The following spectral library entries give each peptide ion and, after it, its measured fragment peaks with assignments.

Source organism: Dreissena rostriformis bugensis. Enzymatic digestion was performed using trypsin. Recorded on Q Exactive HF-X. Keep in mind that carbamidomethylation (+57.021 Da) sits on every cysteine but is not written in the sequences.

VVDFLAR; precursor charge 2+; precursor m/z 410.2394
* mz[110.072]=9
* mz[115.087]=5
* mz[120.081]=27 (imm(F))
* mz[129.102]=16
* mz[130.086]=4
* mz[130.611]=3
* mz[136.075]=13
* mz[143.118]=10
* mz[145.081]=4
* mz[147.112]=8
* mz[157.134]=5
* mz[158.092]=7 (y1-NH3)
* mz[171.149]=85 (a2)
* mz[175.119]=31 (y1)
* mz[199.143]=19 (b2)
* mz[211.778]=3
* mz[214.854]=5
* mz[214.873]=4
* mz[227.632]=4
* mz[229.130]=13 (y2-NH3)
* mz[235.108]=9 (internal DF-CO)
* mz[246.156]=10 (y2)
* mz[261.160]=4 (internal FL)
* mz[263.102]=21 (internal DF)
* mz[314.168]=5 (b3)
* mz[342.214]=7 (y3-NH3)
* mz[359.240]=9 (y3)
* mz[376.189]=8
* mz[427.517]=4
* mz[447.224]=4 (internal DFLA)
* mz[506.306]=61 (y4)
* mz[578.567]=4
* mz[604.311]=5 (y5-NH3)
* mz[621.333]=100 (y5)
* mz[702.379]=4
* mz[720.407]=22 (y6)
Posterior probability: 0.99

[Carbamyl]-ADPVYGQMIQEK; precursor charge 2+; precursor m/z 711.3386
* mz[101.071]=20 (imm(Q))
* mz[110.072]=39
* mz[115.050]=21 (b1)
* mz[120.081]=62
* mz[129.102]=57 (y1-H2O)
* mz[130.065]=17
* mz[130.086]=17 (y1-NH3)
* mz[136.076]=43 (imm(Y))
* mz[147.113]=31 (y1)
* mz[155.081]=17
* mz[159.092]=50
* mz[169.134]=100
* mz[173.129]=20
* mz[175.119]=23
* mz[183.113]=19
* mz[197.129]=56
* mz[199.181]=18
* mz[200.141]=48
* mz[201.123]=20
* mz[228.135]=27
* mz[230.077]=17 (b2)
* mz[246.127]=26
* mz[255.149]=31
* mz[258.145]=18 (y2-H2O)
* mz[260.197]=22
* mz[272.176]=49
* mz[312.155]=21 (internal DPV)
* mz[327.129]=43 (b3)
* mz[386.203]=17 (y3-H2O)
* mz[387.191]=25 (y3-NH3)
* mz[404.212]=26 (y3)
* mz[517.294]=20 (y4)
* mz[648.339]=22 (y5)
* mz[692.348]=17
* mz[833.421]=54 (y7)
* mz[919.461]=16
* mz[996.478]=97 (y8)
* mz[1095.544]=16 (y9)
* mz[1121.541]=34
* mz[1122.524]=25
Posterior probability: 0.85

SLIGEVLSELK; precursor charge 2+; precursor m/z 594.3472
* mz[102.056]=6 (imm(E))
* mz[120.081]=13
* mz[129.102]=9 (y1-H2O)
* mz[130.086]=4 (y1-NH3)
* mz[136.075]=7
* mz[147.112]=10 (y1)
* mz[157.133]=4
* mz[159.091]=5
* mz[169.096]=6
* mz[171.112]=7 (internal IG)
* mz[173.128]=100 (a2)
* mz[187.071]=4 (internal GE)
* mz[187.145]=7
* mz[199.181]=5
* mz[201.123]=56 (b2)
* mz[210.025]=12
* mz[215.139]=10
* mz[217.081]=7 (internal SE)
* mz[233.165]=4
* mz[245.076]=5
* mz[260.197]=13 (y2)
* mz[286.139]=10 (internal GEV)
* mz[300.155]=8 (internal IGE)
* mz[356.072]=9
* mz[371.228]=8 (b4)
* mz[389.240]=7 (y3)
* mz[399.223]=9 (internal IGEV)
* mz[403.229]=6
* mz[410.351]=5
* mz[410.423]=6
* mz[476.270]=16 (y4)
* mz[484.205]=4
* mz[516.308]=6
* mz[589.359]=19 (y5)
* mz[597.278]=5
* mz[688.420]=13 (y6)
* mz[689.432]=4
* mz[817.462]=9 (y7)
* mz[874.487]=68 (y8)
* mz[987.565]=28 (y9)
Posterior probability: 0.99

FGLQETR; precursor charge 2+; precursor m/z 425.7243
* mz[102.055]=8 (imm(E))
* mz[104.053]=7
* mz[110.072]=80
* mz[120.081]=100 (imm(F))
* mz[127.086]=16
* mz[129.102]=38
* mz[130.087]=11
* mz[136.076]=21
* mz[143.118]=7
* mz[147.113]=18
* mz[155.082]=22
* mz[156.077]=27
* mz[158.092]=9 (y1-NH3)
* mz[171.149]=12
* mz[173.129]=7
* mz[175.119]=41 (y1)
* mz[177.102]=7 (a2)
* mz[201.123]=7
* mz[205.098]=16 (b2)
* mz[223.156]=39
* mz[226.119]=7
* mz[242.151]=8
* mz[244.166]=8
* mz[251.150]=32
* mz[255.145]=12
* mz[268.166]=8
* mz[276.167]=19 (y2)
* mz[361.198]=9
* mz[405.210]=16 (y3)
* mz[472.326]=11
* mz[485.233]=10
* mz[516.240]=12 (y4-NH3)
* mz[533.267]=32 (y4)
* mz[583.343]=12
* mz[584.295]=9
* mz[600.382]=50
* mz[646.353]=20 (y5)
* mz[703.373]=55 (y6)
* mz[713.467]=44
* mz[753.437]=10
Posterior probability: 0.99

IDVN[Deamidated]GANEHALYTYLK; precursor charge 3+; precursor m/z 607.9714
* mz[102.055]=13 (imm(E))
* mz[110.072]=21 (imm(H))
* mz[120.081]=39
* mz[129.102]=65 (y1-H2O)
* mz[130.086]=37 (y1-NH3)
* mz[136.076]=97 (imm(Y))
* mz[147.113]=70 (y1)
* mz[153.102]=12
* mz[175.119]=15
* mz[183.113]=38
* mz[183.148]=13
* mz[187.108]=42 (internal DV-CO)
* mz[197.129]=11
* mz[201.105]=12
* mz[201.124]=79 (a2)
* mz[211.144]=13
* mz[215.102]=10 (internal DV)
* mz[229.119]=100 (b2)
* mz[244.092]=11 (internal NE)
* mz[260.197]=43 (y2)
* mz[265.117]=10 (internal YT)
* mz[423.260]=16 (y3)
* mz[504.777]=11 (y8++)
* mz[524.309]=18 (y4)
* mz[624.236]=12
* mz[626.318]=11 (y10++)
* mz[687.369]=15 (y5)
* mz[690.351]=28 (y12++)
* mz[695.275]=16
* mz[739.349]=15 (y13-NH3++)
* mz[747.864]=52 (y13++)
* mz[748.366]=52 (y13++ isotope)
* mz[797.392]=16 (y14++)
* mz[800.457]=30 (y6)
* mz[808.363]=20
* mz[871.492]=30 (y7)
* mz[971.428]=12
* mz[1008.550]=24 (y8)
* mz[1054.456]=13
* mz[1055.491]=19
Posterior probability: 0.99